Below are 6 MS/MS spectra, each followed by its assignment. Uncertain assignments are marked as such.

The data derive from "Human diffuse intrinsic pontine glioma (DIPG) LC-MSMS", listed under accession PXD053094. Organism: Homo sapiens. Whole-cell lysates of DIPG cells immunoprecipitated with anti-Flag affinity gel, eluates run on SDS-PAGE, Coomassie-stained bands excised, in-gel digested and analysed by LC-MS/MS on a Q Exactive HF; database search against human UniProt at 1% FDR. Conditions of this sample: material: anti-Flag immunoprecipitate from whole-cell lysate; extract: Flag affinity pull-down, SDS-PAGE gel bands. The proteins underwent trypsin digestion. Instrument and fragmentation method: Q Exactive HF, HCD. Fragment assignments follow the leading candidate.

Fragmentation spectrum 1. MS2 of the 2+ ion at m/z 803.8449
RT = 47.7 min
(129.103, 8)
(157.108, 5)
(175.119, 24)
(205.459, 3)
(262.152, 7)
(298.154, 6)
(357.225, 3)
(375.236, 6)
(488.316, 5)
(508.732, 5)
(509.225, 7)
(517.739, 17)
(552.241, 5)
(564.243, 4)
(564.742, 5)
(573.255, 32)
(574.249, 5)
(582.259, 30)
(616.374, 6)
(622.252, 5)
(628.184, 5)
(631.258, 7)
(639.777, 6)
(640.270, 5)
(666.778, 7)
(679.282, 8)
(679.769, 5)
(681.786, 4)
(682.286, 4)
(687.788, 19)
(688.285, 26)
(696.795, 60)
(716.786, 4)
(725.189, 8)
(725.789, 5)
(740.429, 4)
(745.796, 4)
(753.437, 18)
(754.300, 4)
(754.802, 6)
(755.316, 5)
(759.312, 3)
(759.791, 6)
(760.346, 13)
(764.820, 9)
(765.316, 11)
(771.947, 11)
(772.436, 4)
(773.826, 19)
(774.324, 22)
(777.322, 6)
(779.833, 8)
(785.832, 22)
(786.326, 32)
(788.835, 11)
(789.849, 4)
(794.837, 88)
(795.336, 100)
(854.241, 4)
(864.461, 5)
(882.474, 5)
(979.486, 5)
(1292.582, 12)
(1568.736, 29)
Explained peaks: none made
Proposed sequence: unidentified

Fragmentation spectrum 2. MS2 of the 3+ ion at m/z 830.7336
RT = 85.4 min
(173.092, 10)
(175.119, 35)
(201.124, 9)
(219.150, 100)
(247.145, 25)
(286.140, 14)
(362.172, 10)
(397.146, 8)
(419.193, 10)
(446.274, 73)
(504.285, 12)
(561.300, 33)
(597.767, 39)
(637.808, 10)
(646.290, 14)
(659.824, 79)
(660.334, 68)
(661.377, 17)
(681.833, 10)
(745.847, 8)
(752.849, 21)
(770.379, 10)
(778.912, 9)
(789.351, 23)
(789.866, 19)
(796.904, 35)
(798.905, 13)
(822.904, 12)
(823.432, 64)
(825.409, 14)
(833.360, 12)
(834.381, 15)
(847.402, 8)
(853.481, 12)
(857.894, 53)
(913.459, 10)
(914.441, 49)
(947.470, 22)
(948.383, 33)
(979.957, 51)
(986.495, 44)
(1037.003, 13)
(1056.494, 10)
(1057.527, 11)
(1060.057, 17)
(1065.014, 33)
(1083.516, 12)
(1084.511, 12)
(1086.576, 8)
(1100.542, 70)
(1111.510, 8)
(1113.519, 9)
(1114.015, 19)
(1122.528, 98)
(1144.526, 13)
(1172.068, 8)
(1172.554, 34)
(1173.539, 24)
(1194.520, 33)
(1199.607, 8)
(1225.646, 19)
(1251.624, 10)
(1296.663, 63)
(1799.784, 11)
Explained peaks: 175.119 = y1; 446.274 = y4; 561.300 = y5; 823.432 = y7; 986.495 = y8; 1100.542 = y9; 1199.607 = y10; 1296.663 = y11; 745.847 = y13²⁺; 857.894 = y15²⁺; 914.441 = y16²⁺; 979.957 = y17²⁺; 1065.014 = y19²⁺; 1122.528 = y20²⁺; 1172.068 = y21²⁺; 247.145 = b2; 362.172 = b3; 419.193 = b4; 913.459 = b8; 1057.527 = b10; 1194.520 = b11; 597.767 = b11²⁺; 646.290 = b12²⁺; 752.849 = b14²⁺; 834.381 = b15²⁺; 1083.516 = y9-NH3; 1056.494 = y19-NH3²⁺; 1113.519 = y20-H2O²⁺; 1114.015 = y20-NH3²⁺; 219.150 = a2; 173.092 = int. TA; 286.140 = int. DGL; 1084.511 = y9-NH3 13C
Proposed sequence: FVDGLMIHSGDPVNYYVDTAVR with a sodium ion in place of a proton (+21.982 Da) (unlocalised)
Reliability: 90%

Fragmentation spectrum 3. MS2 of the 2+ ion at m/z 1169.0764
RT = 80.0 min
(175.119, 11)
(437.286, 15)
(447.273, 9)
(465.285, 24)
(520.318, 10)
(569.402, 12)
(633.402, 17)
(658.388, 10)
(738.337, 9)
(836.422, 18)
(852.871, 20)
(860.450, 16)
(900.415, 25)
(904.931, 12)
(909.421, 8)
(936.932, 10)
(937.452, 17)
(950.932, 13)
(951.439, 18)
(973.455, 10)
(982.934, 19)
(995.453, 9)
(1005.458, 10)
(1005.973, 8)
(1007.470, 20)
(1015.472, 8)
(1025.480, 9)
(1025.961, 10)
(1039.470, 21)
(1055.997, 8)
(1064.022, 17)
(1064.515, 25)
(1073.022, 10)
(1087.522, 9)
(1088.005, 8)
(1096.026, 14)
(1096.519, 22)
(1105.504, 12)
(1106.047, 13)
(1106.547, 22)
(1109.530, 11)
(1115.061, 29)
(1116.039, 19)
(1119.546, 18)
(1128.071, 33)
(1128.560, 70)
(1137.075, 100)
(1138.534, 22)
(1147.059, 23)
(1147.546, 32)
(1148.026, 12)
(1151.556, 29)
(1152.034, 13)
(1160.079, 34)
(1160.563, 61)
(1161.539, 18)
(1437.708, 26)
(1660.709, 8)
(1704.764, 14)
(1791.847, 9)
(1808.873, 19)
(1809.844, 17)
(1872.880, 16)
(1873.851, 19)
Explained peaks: 520.318 = y4; 633.402 = y5; 900.415 = y7; 1015.472 = y8; 1872.880 = y16; 936.932 = y16²⁺; 1005.458 = y17²⁺; 1055.997 = y18²⁺; 465.285 = b4; 1437.708 = b13; 1704.764 = b15; 852.871 = b15²⁺; 909.421 = b16²⁺; 982.934 = b17²⁺; 1039.470 = b18²⁺; 1096.026 = b19²⁺; 569.402 = y5-CH4SO; 1808.873 = y16-CH4SO; 904.931 = y16-CH4SO²⁺; 447.273 = b4-H2O; 1087.522 = b19-NH3²⁺; 437.286 = a4; 1137.075 = precursor-CH4SO²⁺; 1160.079 = precursor-H2O²⁺; 1160.563 = precursor-NH3²⁺; 1096.519 = b19²⁺ 13C
Proposed sequence: IITHPNFNGNTLDNDIM[Oxidation]LIK + a potassium ion in place of a proton (+37.956 Da) (site open)
Reliability: 90%

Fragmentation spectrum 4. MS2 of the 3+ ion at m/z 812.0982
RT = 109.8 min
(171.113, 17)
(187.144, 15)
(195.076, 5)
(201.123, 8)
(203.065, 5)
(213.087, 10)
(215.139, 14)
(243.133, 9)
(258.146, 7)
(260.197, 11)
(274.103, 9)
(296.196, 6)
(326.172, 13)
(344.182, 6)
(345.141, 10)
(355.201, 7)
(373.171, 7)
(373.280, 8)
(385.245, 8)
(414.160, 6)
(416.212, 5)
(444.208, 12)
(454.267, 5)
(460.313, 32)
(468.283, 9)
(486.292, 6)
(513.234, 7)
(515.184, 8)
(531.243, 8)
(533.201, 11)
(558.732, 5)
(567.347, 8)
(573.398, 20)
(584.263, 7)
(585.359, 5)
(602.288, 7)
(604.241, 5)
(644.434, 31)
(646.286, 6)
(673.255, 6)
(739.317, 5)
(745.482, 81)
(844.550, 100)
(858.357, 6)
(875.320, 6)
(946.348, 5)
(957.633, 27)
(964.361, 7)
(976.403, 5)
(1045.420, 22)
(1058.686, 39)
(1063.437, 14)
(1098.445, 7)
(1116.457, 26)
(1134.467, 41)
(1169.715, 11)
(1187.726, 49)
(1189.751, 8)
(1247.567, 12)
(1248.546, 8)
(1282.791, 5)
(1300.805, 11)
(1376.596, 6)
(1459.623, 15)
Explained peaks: 260.197 = y2; 373.280 = y3; 187.144 = y3²⁺; 460.313 = y4; 573.398 = y5; 644.434 = y6; 745.482 = y7; 844.550 = y8; 957.633 = y9; 1058.686 = y10; 1187.726 = y11; 1300.805 = y12; 171.113 = b2; 258.146 = b3; 373.171 = b4; 444.208 = b5; 531.243 = b6; 976.403 = b11; 1063.437 = b12; 1134.467 = b13; 1247.567 = b14; 1376.596 = b15; 1169.715 = y11-H2O; 585.359 = y11-H2O²⁺; 1282.791 = y12-H2O; 513.234 = b6-H2O; 584.263 = b7-H2O; 1045.420 = b12-H2O; 1116.457 = b13-H2O; 1459.623 = b16-H2O; 416.212 = a5; 201.123 = int. VT; 203.065 = int. SD; 215.139 = int. TL; 243.133 = int. IE; 274.103 = int. SDA; 326.172 = int. IET-H2O; 344.182 = int. IET; 345.141 = int. DASA; 385.245 = int. LVTA
Proposed sequence: AVSDASAGD[Dehydrated]YGSAIETLVTAISLIK
Reliability: 70%
Competing matches: AVSDASAGDYGS[Dehydrated]AIETLVTAISLIK (15%); anything else (15%)
The site of the modification is ambiguous.

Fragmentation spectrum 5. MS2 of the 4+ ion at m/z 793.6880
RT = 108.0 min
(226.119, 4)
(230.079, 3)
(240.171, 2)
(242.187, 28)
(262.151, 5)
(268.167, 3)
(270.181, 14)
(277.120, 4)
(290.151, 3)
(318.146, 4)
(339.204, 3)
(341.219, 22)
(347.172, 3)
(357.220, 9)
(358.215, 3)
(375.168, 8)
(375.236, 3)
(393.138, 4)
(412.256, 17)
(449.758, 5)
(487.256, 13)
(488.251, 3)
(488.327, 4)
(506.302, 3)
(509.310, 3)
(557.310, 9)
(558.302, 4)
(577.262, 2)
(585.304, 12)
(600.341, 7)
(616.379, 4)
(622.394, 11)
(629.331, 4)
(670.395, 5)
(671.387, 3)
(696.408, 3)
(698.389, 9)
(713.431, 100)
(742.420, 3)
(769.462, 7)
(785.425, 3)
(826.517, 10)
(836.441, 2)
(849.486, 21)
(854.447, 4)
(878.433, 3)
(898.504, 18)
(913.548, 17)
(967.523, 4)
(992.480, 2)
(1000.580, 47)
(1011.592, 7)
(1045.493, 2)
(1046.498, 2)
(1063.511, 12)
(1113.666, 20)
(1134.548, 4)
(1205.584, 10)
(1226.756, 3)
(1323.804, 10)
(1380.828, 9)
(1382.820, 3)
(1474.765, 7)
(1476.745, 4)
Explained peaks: 262.151 = y2; 375.236 = y3; 616.379 = y5; 713.431 = y6; 357.220 = y6²⁺; 826.517 = y7; 913.548 = y8; 1000.580 = y9; 1113.666 = y10; 1226.756 = y11; 1323.804 = y12; 1380.828 = y13; 849.486 = y16²⁺; 270.181 = b2; 341.219 = b3; 412.256 = b4; 509.310 = b5; 622.394 = b6; 769.462 = b7; 898.504 = b8; 1011.592 = b9; 1474.765 = b13; 696.408 = y6-NH3; 242.187 = a2; 226.119 = int. PQ; 230.079 = int. DN; 268.167 = int. GPI; 277.120 = int. FE; 318.146 = int. PGY; 339.204 = int. LPQ; 358.215 = int. PLF; 375.168 = int. PGYG; 393.138 = int. YDN; 487.256 = int. PLFE; 585.304 = int. PGYGPI; 600.341 = int. PLFEL
Proposed sequence: [Carbamidomethyl]-LVAAPLFELYDNAPGYGPIISSLPQLLSR
Reliability: 75%
Competing matches: anything else (25%)

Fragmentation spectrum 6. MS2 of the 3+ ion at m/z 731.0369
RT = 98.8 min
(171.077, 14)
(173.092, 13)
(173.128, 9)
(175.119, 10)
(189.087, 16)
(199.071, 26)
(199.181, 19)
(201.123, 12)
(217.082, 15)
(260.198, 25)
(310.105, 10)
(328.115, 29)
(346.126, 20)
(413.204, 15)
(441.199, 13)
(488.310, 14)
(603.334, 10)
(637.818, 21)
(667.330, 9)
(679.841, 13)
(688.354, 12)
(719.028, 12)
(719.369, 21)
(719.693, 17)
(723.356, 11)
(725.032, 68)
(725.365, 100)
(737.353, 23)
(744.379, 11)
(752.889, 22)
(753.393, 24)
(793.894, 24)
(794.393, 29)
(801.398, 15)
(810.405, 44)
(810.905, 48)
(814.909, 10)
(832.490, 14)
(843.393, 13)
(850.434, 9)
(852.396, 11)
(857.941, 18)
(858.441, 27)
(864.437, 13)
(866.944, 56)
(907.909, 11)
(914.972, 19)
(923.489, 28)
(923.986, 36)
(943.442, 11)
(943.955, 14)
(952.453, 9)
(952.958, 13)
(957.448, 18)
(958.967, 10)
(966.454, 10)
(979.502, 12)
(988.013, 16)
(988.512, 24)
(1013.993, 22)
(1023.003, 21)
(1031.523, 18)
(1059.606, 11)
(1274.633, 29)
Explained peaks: 260.198 = y2; 488.310 = y4; 603.334 = y5; 1059.606 = y10; 810.405 = y14²⁺; 866.944 = y15²⁺; 923.489 = y16²⁺; 988.013 = y17²⁺; 1031.523 = y18²⁺; 217.082 = b2; 346.126 = b3; 852.396 = b15²⁺; 966.454 = b17²⁺; 1023.003 = b18²⁺; 801.398 = y14-H2O²⁺; 857.941 = y15-H2O²⁺; 858.441 = y15-NH3²⁺; 914.972 = y16-NH3²⁺; 979.502 = y17-NH3²⁺; 199.071 = b2-H2O; 328.115 = b3-H2O; 441.199 = b4-H2O; 843.393 = b15-H2O²⁺; 907.909 = b16-H2O²⁺; 957.448 = b17-H2O²⁺; 1013.993 = b18-H2O²⁺; 189.087 = a2; 725.032 = precursor-H2O³⁺; 725.365 = precursor-NH3³⁺; 173.128 = int. SL-CO; 201.123 = int. SL; 810.905 = y14²⁺ 13C; 923.986 = y16²⁺ 13C; 988.512 = y17²⁺ 13C
Proposed sequence: ESEIIDFFLGASLKDEVLK, carrying a potassium ion in place of a proton (+37.956 Da) at an undetermined site
Reliability: 90%